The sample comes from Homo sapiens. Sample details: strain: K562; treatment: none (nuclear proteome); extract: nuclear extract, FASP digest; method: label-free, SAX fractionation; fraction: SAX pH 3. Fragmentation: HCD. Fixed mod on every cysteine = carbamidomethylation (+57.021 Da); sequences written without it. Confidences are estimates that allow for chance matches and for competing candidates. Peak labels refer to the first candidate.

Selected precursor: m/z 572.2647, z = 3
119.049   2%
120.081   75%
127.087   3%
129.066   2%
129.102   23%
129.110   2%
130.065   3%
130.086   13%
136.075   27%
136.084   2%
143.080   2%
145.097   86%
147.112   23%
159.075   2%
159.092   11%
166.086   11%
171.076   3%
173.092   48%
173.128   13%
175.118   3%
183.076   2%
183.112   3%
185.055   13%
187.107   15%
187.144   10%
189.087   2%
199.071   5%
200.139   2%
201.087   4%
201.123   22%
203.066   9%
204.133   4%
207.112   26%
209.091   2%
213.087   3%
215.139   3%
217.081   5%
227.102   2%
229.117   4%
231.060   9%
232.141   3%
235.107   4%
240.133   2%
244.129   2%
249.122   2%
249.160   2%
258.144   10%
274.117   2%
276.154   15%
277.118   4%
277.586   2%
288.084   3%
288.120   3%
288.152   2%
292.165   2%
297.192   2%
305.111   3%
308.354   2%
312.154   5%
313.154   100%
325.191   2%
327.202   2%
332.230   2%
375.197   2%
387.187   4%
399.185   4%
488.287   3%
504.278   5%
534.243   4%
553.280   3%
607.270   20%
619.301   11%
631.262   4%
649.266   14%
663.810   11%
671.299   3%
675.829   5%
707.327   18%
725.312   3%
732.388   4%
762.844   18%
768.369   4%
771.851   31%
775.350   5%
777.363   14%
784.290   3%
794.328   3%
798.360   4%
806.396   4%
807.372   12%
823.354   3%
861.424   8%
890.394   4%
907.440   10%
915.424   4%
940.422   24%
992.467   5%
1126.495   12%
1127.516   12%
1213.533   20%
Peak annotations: 129.102: y1-H2O, 130.086: y1-NH3, 136.075: imm Y, 145.097: a2, 147.112: y1, 159.092: imm W, 173.092: b2, 173.128: internal SL-CO, 183.076: internal AE-H2O, 183.112: internal SL-H2O, 189.087: internal ES-CO, 199.071: internal ES-H2O, 201.087: internal AE, 201.123: internal SL, 217.081: internal ES, 244.129: internal KD, 258.144: y2-H2O, 274.117: internal SW, 276.154: y2, 288.120: internal AES, 288.152: internal SLS, 292.165: internal YK, 387.187: y3-H2O, 534.243: y4, 607.270: y9^2, 631.262: y5-H2O, 649.266: y5, 663.810: y10^2, 707.327: y11^2, 762.844: y12-H2O^2, 771.851: y12^2, 777.363: y6, 798.360: y13-H2O^2, 807.372: y13^2, 940.422: y7, 1126.495: y8, 1213.533: y9
Candidate sequences:
* TAESLSWYKDEEEK 99%
Precursor error: -0.6 ppm; Explained intensity: 54%; From protein: Dynamin-2 (DNM2, P50570); Organism: Homo sapiens; Precursor neutral mass: 1713.772 Da